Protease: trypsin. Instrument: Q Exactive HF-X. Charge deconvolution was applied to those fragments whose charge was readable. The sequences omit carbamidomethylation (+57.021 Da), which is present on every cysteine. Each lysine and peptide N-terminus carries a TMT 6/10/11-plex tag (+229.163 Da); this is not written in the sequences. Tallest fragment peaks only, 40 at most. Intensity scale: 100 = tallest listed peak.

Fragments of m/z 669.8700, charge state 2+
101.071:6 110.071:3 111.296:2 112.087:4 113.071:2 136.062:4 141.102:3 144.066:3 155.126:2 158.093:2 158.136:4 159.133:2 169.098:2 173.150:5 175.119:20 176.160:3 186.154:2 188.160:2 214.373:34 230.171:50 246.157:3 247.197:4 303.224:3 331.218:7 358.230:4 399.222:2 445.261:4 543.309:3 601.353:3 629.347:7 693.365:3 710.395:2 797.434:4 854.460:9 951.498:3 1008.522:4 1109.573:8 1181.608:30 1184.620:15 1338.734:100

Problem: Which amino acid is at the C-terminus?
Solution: Arginine [R].

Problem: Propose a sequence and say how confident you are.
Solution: TGGPSPAGPAAAR
Match confidence: 0.99

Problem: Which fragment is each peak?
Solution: y1 +R = 175.119; y2 +A = 246.157; y8 = 710.395; y9++ +S = 399.222; y12 +GGP = 1008.522; b1 +T = 331.218; b3 +GG = 445.261; b5 +PS = 629.347; b7 +PA = 797.434; b8 +G = 854.460; y1-NH3 = 158.093; y8-NH3 = 693.365; a1 = 303.224; a5 = 601.353; precursor = 1338.734; imm R-NH3 = 112.087; tag ion = 230.171

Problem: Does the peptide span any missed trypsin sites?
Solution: None.

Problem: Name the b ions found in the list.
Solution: b1, b3, b5, b7 and b8.

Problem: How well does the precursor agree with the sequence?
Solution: Error in ppm: 0.0 (calculated m/z 669.8700).